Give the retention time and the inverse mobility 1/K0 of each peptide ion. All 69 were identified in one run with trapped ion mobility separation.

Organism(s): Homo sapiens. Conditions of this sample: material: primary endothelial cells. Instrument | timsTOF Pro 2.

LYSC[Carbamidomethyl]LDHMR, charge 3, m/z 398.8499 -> 1/K0 0.738, RT 17.3 min
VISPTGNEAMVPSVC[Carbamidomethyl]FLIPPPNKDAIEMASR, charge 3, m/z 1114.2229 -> 1/K0 1.137, RT 57.9 min
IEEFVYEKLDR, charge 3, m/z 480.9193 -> 1/K0 0.831, RT 28.2 min
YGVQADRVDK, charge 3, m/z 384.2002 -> 1/K0 0.714, RT 8.9 min
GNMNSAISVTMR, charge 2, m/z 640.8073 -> 1/K0 0.952, RT 24.4 min
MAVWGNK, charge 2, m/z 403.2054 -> 1/K0 0.723, RT 17.2 min
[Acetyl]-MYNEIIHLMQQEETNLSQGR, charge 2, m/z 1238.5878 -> 1/K0 1.292, RT 42.1 min
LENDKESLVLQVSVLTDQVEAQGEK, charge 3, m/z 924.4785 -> 1/K0 1.041, RT 53.2 min
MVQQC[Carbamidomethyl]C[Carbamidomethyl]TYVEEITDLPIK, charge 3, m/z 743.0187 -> 1/K0 0.954, RT 51.9 min
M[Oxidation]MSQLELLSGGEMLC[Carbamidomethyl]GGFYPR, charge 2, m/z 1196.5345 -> 1/K0 1.286, RT 57.7 min
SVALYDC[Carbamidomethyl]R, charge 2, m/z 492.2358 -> 1/K0 0.843, RT 15.6 min
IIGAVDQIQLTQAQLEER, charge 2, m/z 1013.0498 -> 1/K0 1.197, RT 44.1 min
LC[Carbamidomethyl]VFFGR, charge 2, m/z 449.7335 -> 1/K0 0.797, RT 37.1 min
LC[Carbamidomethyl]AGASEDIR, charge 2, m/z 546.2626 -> 1/K0 0.868, RT 12.1 min
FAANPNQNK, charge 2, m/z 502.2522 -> 1/K0 0.839, RT 7.5 min
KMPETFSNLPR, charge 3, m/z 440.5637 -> 1/K0 0.712, RT 23.9 min
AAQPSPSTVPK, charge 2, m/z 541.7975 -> 1/K0 0.877, RT 9.9 min
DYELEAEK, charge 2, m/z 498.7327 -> 1/K0 0.855, RT 8.7 min
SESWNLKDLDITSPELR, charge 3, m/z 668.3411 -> 1/K0 0.918, RT 48.7 min
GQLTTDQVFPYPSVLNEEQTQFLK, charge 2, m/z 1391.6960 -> 1/K0 1.334, RT 57.5 min
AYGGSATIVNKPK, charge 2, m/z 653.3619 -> 1/K0 1.011, RT 10.6 min
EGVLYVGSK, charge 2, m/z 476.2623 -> 1/K0 0.834, RT 19.1 min
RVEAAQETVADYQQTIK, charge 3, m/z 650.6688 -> 1/K0 0.969, RT 21.0 min
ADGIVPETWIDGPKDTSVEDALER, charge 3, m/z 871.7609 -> 1/K0 0.990, RT 50.4 min
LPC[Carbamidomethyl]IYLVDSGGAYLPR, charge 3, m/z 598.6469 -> 1/K0 0.878, RT 53.6 min
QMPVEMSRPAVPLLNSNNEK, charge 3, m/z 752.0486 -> 1/K0 0.908, RT 39.9 min
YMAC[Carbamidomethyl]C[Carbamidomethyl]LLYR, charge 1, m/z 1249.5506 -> 1/K0 1.529, RT 31.6 min
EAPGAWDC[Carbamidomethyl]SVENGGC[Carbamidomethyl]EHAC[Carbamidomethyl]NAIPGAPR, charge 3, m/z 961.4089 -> 1/K0 1.001, RT 27.7 min
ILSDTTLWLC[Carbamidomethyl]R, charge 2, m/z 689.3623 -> 1/K0 0.974, RT 46.2 min
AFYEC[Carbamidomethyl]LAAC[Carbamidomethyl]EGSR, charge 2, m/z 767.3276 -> 1/K0 1.016, RT 26.9 min
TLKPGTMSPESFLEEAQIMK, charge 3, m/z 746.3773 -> 1/K0 0.915, RT 54.3 min
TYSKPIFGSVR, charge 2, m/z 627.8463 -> 1/K0 0.955, RT 19.9 min
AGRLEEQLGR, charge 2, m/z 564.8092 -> 1/K0 0.892, RT 11.2 min
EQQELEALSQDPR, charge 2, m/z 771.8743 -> 1/K0 1.042, RT 21.6 min
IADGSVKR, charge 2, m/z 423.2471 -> 1/K0 0.800, RT 5.9 min
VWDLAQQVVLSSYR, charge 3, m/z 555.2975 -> 1/K0 0.875, RT 52.6 min
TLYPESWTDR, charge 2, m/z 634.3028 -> 1/K0 0.949, RT 28.6 min
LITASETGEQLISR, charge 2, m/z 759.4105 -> 1/K0 1.025, RT 29.8 min
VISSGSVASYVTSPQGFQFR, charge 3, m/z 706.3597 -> 1/K0 0.925, RT 47.3 min
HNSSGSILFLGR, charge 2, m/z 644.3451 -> 1/K0 0.959, RT 32.7 min
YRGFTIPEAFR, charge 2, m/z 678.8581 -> 1/K0 0.975, RT 39.1 min
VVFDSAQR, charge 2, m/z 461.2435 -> 1/K0 0.806, RT 12.9 min
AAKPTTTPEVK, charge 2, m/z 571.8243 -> 1/K0 0.910, RT 7.6 min
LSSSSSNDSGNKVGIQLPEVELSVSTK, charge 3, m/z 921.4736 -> 1/K0 0.978, RT 46.2 min
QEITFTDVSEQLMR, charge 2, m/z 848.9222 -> 1/K0 1.087, RT 50.0 min
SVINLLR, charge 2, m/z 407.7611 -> 1/K0 0.763, RT 35.2 min
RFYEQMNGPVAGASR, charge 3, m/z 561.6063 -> 1/K0 0.863, RT 18.4 min
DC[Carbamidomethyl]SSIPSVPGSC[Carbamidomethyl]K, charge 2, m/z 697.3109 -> 1/K0 0.962, RT 19.3 min
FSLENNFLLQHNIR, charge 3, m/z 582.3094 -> 1/K0 0.872, RT 46.5 min
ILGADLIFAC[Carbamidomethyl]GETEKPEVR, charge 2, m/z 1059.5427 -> 1/K0 1.296, RT 48.5 min
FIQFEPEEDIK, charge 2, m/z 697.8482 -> 1/K0 0.995, RT 38.3 min
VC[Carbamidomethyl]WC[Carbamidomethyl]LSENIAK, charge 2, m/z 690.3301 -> 1/K0 0.985, RT 35.3 min
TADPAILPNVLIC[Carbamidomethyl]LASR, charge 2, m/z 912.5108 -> 1/K0 1.138, RT 61.6 min
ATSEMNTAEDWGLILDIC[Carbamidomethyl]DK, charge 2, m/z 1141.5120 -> 1/K0 1.269, RT 58.9 min
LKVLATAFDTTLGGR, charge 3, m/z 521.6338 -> 1/K0 0.802, RT 41.6 min
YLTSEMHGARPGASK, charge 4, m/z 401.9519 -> 1/K0 0.794, RT 10.1 min
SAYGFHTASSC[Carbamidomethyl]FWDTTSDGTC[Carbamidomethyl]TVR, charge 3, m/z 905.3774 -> 1/K0 0.992, RT 36.6 min
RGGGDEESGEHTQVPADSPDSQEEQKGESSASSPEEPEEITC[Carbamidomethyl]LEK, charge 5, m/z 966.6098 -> 1/K0 1.063, RT 22.9 min
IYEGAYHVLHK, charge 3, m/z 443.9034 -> 1/K0 0.764, RT 15.7 min
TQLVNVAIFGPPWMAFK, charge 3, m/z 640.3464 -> 1/K0 0.955, RT 62.4 min
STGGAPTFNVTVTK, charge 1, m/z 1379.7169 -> 1/K0 1.548, RT 26.2 min
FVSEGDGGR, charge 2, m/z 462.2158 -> 1/K0 0.812, RT 7.5 min
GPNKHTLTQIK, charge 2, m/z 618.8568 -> 1/K0 0.949, RT 7.9 min
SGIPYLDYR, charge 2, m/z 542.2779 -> 1/K0 0.872, RT 35.5 min
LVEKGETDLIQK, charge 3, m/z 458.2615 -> 1/K0 0.812, RT 15.6 min
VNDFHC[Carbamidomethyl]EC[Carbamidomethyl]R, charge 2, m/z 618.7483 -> 1/K0 0.944, RT 7.5 min
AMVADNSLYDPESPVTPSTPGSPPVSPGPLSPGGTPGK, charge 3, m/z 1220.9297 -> 1/K0 1.117, RT 46.9 min
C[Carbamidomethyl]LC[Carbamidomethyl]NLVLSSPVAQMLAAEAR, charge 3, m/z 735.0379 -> 1/K0 1.026, RT 61.7 min
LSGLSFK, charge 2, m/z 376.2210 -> 1/K0 0.722, RT 24.5 min